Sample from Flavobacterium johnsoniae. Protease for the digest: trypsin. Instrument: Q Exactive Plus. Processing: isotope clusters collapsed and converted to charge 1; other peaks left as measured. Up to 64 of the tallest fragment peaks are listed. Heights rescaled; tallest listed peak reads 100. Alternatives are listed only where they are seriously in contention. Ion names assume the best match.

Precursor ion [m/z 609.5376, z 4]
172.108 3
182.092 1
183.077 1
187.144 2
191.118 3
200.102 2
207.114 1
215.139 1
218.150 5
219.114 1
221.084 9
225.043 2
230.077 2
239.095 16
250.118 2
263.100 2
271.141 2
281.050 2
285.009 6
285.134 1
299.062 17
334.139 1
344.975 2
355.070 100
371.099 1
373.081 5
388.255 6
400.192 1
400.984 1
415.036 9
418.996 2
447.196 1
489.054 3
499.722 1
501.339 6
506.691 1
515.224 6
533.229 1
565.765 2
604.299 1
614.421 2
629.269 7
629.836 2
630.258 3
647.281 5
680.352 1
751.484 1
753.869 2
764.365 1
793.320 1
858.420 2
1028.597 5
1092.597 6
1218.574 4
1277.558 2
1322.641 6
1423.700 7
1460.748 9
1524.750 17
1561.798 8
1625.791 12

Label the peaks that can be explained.
a2 (172.108) | b2-H2O (182.092) | b2-NH3 (183.077) | b2 (200.102) | y2 (218.150) | b3 (271.141) | AFD internal (334.139) | y4 (388.255) | b4-H2O (400.192) | y5 (501.339) | b5-H2O (515.224) | b5 (533.229) | y6 (614.421) | b6-H2O (629.269) | b6-NH3 (630.258) | b6 (647.281) | y7 (751.484) | y14-H2O++ (753.869) | b7-NH3 (793.320) | y10-CH4SO (1028.597) | y10 (1092.597) | y12 (1322.641) | y13 (1423.700) | y14-CH4SO (1460.748) | y14 (1524.750) | y15-CH4SO (1561.798) | y15 (1625.791)

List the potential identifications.
QAAFDNYTTTDDHGM[+15.9949]HIIGLAK (confident)